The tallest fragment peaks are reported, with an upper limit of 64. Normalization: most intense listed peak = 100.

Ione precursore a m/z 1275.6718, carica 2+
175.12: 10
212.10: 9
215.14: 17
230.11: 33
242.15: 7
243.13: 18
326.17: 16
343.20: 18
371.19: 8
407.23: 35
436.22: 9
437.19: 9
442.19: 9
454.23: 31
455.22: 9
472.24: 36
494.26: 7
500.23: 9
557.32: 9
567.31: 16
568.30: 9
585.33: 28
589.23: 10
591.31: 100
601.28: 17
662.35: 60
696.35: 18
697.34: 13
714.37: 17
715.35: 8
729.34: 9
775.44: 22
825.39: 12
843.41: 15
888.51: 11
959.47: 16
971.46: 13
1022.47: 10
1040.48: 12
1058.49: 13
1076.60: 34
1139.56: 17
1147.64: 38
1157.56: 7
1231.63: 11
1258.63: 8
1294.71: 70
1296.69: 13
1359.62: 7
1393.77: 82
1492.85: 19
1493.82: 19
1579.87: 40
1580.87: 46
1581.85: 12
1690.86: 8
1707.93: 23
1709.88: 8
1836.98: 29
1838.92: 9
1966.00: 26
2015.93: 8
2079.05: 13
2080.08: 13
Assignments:
TQ-H2O internal: 212.10
a2: 215.14
TQ internal: 230.11
QL internal: 242.15
b2: 243.13
b3-H2O: 326.17
ITQ internal: 343.20
QLE internal: 371.19
y3: 407.23
b4-H2O: 454.23
b4-NH3: 455.22
b4: 472.24
y4: 494.26
QLEE internal: 500.23
b5-H2O: 567.31
b5-NH3: 568.30
b5: 585.33
y5: 591.31
y6: 662.35
b6-H2O: 696.35
b6-NH3: 697.34
b6: 714.37
y7: 775.44
b7-H2O: 825.39
b7: 843.41
y8: 888.51
b8: 971.46
b9-H2O: 1040.48
b9: 1058.49
y10: 1076.60
b10-H2O: 1139.56
y11: 1147.64
y12: 1294.71
y13: 1393.77
y14: 1492.85
y15: 1579.87
y15+i: 1580.87
y16: 1707.93
y17: 1836.98
Proposed peptide: EITQLEEQSVVFASTLLAPSPYK (prob. 99%)
Molecular formula: C116H184N26O38 | Share of listed intensity explained: 78% | Protein: Dolichyl-diphosphooligosaccharide--protein glycosyltransferase subunit 1 (RPN1, D7FKM8) | Species: Ectocarpus siliculosus | Residues the ladder does not order: E1-I2, T3-Q4, S14-T15, P21-K23

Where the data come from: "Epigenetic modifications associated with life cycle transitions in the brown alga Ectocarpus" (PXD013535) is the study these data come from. Species of origin: Ectocarpus siliculosus. Sample conditions: strain: Ec32; material: histones from isolated nuclei; extract: acid-extracted histones, SDS-PAGE gel band, protease digest. The peptides come from proteins digested with trypsin. Acquired on Q Exactive HF-X with HCD.